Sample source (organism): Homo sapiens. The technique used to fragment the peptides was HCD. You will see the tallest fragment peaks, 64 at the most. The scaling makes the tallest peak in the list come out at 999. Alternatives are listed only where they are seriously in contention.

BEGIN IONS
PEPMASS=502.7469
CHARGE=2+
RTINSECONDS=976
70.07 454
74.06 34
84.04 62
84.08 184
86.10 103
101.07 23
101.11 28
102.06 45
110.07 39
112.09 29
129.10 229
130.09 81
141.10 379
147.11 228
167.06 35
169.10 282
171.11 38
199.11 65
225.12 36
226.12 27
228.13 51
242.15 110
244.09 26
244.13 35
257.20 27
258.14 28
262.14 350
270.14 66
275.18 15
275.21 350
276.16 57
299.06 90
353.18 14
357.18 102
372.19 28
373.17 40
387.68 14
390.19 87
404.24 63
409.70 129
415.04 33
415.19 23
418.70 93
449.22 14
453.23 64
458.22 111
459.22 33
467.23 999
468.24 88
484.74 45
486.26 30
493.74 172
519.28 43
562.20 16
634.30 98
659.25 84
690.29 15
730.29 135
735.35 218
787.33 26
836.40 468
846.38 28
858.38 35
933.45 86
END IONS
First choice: APTTDEDKK
Match confidence: 90%
Could also be: -
Mods: none
Formula: C41H69N11O18
Mass error: -2.9 ppm
Residues the ladder does not order: E6-D7
Fragment ions: 70.07 immonium P | 74.06 immonium T | 84.04 immonium E-H2O | 84.08 immonium K-NH3 | 101.11 immonium K | 102.06 immonium E | 129.10 y1-H2O | 130.09 y1-NH3 | 141.10 a2 | 147.11 y1 | 169.10 b2 | 171.11 internal-PT-CO | 199.11 internal-PT | 242.15 a3 | 244.13 internal-DK | 257.20 y2-H2O | 270.14 b3 | 275.21 y2 | 353.18 b4-H2O | 373.17 internal-EDK | 409.70 y7-H2O^2+ | 418.70 y7^2+ | 458.22 y8-H2O^2+ | 467.23 y8^2+ | 493.74 prec-H2O^2+ | 519.28 y4 | 634.30 y5 | 659.25 internal-PTTDED | 730.29 b7 | 735.35 y6 | 836.40 y7 | 858.38 b8 | 933.45 y8